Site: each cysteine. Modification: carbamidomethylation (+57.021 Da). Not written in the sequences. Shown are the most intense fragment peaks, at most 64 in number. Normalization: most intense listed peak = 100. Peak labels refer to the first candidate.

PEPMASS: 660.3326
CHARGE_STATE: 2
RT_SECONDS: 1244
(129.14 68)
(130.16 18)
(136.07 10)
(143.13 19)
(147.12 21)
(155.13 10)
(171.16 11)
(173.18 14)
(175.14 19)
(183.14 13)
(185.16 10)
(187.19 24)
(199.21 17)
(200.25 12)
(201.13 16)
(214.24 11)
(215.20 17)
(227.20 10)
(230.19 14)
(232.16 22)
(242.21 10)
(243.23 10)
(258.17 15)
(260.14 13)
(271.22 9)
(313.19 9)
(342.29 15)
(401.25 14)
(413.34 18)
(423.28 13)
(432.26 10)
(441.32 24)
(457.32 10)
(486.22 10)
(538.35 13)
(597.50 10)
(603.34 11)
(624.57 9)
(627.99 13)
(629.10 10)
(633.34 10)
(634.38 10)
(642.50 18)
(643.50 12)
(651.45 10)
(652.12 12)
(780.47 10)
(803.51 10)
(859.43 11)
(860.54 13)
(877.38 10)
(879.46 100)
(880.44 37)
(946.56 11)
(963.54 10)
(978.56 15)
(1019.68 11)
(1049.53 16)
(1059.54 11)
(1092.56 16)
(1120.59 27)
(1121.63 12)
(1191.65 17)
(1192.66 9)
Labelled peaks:
m/z 175.14: y_1 +R
m/z 423.28: y_3 +FT
m/z 879.46: y_7
m/z 978.56: y_8 +V
m/z 1049.53: y_9 +A
m/z 1120.59: y_10 +A
m/z 1191.65: y_11 +A
m/z 200.25: b_2 +KA
m/z 271.22: b_3 +A
m/z 342.29: b_4 +A
m/z 441.32: b_5 +V
m/z 258.17: y_2-H2O
m/z 183.14: b_2-NH3
m/z 413.34: a_5
m/z 538.35: y_4 or b_6
m/z 651.45: prec-H2O^2
m/z 880.44: y_7 13C
m/z 1121.63: y_10 13C
m/z 1192.66: y_11 13C
Candidate peptides:
1) KAAAVPEDDFTR - very strong, 99%
Theoretical neutral mass: 1318.6517 Da
Precursor error: -0.8 ppm
Share of listed intensity explained: 39%
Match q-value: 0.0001
Measured neutral mass: 1318.651 Da
Order taken from the database: P6-D9, F10-T11

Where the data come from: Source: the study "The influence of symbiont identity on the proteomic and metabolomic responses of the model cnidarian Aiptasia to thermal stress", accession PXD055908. The material is from Exaiptasia diaphana. Digestion protease: trypsin. Recorded with HCD fragmentation (instrument: Orbitrap Fusion Lumos). Low-resolution MS/MS; allow 0.5 m/z on fragment masses.